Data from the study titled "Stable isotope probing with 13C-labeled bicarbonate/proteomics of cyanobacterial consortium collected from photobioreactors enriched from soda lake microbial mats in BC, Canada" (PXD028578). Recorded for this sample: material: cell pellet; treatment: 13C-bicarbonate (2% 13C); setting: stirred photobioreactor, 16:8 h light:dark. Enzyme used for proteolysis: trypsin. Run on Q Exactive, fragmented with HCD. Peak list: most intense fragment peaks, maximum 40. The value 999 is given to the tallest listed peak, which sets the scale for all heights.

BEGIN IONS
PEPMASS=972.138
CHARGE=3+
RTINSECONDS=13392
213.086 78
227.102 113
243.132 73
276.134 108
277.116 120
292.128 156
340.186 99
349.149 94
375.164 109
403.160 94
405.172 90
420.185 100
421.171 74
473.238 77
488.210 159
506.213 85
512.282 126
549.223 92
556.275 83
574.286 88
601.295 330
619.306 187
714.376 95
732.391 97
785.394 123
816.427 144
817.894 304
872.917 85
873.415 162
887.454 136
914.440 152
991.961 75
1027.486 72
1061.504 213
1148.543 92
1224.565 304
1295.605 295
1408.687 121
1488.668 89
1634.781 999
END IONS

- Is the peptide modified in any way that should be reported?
  Yes, the following: carbamidomethylation on C20.

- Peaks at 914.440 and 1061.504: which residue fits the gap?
  The spacing of 147.064 matches phenylalanine (F), whose residue mass is 147.068.

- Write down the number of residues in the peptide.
  25 residues.

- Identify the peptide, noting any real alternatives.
  AGFETLIEAGYQPELAYFEC(+57.02)LHEVK
Probability: 0.99
Close rivals: none

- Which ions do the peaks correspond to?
  227.102 internal PE, 243.132 internal IE, 276.134 b3, 277.116 internal FE, 292.128 internal YQ, 340.186 internal PEL, 349.149 internal GYQ, 403.160 internal EC(+57.02)L, 405.172 b4, 420.185 internal AGYQ, 421.171 internal EAGY, 488.210 b5-H2O, 512.282 y4, 574.286 internal PELAY, 601.295 b6-H2O, 619.306 b6, 714.376 b7-H2O, 732.391 b7, 785.394 y6, 817.894 y13++, 872.917 y14-H2O++, 873.415 y14-NH3++, 914.440 y7, 991.961 y16++, 1027.486 y17++, 1061.504 y8, 1148.543 y19++, 1224.565 y9, 1295.605 y10, 1408.687 y11, 1634.781 y13

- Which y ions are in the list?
  y4, y6, y7, y8, y9, y10, y11, y13, y16, y17 and y19.

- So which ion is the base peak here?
  The m/z 1634.781 peak is y13, meaning the last 13 residues (PELAYFECLHEVK), charge 1+.